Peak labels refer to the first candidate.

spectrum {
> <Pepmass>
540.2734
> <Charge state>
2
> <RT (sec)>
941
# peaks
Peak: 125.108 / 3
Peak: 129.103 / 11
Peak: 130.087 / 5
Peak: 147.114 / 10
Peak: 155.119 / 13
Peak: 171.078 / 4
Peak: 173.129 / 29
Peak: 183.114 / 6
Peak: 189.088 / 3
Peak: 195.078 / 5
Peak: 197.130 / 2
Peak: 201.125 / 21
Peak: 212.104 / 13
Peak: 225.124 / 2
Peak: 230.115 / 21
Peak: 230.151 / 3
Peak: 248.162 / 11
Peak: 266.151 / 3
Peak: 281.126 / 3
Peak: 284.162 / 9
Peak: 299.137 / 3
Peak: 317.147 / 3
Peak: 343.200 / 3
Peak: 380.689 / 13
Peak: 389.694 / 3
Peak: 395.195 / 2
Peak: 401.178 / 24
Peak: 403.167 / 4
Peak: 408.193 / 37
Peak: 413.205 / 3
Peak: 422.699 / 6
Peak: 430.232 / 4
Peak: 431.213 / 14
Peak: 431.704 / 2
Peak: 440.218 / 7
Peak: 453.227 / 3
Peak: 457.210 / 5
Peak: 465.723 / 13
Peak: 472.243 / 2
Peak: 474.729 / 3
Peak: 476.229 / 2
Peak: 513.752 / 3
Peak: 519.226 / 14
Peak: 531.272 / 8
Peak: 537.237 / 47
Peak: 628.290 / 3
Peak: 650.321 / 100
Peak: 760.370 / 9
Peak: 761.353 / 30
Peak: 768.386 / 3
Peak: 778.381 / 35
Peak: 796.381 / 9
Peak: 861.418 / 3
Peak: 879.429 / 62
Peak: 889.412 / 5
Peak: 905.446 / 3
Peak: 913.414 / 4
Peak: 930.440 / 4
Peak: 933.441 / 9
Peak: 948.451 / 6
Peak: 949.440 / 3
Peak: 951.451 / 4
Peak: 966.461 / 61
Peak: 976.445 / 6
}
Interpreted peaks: 147.114 y(1); 248.162 y(2); 408.193 y(3); 537.237 y(4); 650.321 y(5); 778.381 y(6); 389.694 y(6)++; 879.429 y(7); 440.218 y(7)++; 966.461 y(8); 201.125 b(2); 430.232 b(4); 933.441 b(8); 129.103 y(1)-H2O; 130.087 y(1)-NH3; 230.151 y(2)-H2O; 519.226 y(4)-H2O; 317.147 y(5)-NH3++; 760.370 y(6)-H2O; 761.353 y(6)-NH3; 380.689 y(6)-H2O++; 861.418 y(7)-H2O; 431.213 y(7)-H2O++; 431.704 y(7)-NH3++; 948.451 y(8)-H2O; 949.440 y(8)-NH3; 474.729 y(8)-H2O++; 183.114 b(2)-H2O; 284.162 b(3)-H2O; 413.205 b(4)-NH3; 173.129 a(2); 905.446 a(8); 531.272 prec-H2O++; 171.078 internal ST-H2O; 189.088 internal ST; 212.104 internal TQ-H2O; 230.115 internal TQ; 343.200 internal TQL; 403.167 internal LEC[Carbamidomethyl]; 472.243 internal TQLE
Interpretation: LSTQLEC[Carbamidomethyl]TK
Confidence: 99%
Competing matches: -
Mods: carbamidomethylation on C7
Calculated mass: 1078.5329 Da
Bonds covered: 8 of 8
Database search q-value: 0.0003
Stretches of unproven order: none

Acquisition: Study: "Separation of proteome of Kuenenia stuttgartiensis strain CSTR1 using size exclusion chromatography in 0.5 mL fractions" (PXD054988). The sample originates from Candidatus Kuenenia stuttgartensis. Recorded for this sample: run type: fraction series; strain: CSTR1; material: cell extract; extract: size exclusion fraction F3 (0.5 mL); fraction: F3. The peptides result from digestion with trypsin. Mass spectrometer Orbitrap Fusion, fragmentation HCD.